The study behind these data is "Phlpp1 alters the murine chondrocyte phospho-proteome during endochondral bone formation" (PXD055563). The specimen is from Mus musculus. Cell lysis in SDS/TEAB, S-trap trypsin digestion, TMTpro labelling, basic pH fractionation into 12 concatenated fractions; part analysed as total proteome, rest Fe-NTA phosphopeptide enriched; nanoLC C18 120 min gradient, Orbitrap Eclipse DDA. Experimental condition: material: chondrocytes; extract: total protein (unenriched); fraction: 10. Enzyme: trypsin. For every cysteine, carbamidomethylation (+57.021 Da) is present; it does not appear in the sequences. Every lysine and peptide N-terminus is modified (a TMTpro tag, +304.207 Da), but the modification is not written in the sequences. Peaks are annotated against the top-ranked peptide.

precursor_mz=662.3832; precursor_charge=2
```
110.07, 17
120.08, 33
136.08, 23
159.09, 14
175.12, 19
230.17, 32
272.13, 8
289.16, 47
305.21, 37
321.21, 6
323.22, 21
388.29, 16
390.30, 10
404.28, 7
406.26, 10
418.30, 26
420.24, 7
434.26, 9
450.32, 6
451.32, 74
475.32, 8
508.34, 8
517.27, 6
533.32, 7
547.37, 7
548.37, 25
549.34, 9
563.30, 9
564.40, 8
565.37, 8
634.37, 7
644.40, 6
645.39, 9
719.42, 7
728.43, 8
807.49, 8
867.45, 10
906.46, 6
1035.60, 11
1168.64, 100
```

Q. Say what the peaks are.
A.
ion	m/z
Imm-F	120.08
y1	175.12
y2-NH3	272.13
y2	289.16
tag ion	305.21
a1	390.30
b1	418.30
y4	517.27
b2	565.37
b4	807.49
y7	906.46
b6	1035.60

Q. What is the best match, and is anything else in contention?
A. IFLEIDNR
Probability: 0.99

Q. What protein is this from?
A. Neurogenic locus notch homolog protein 2 (Notch2, O35516), residues 1625 to 1632.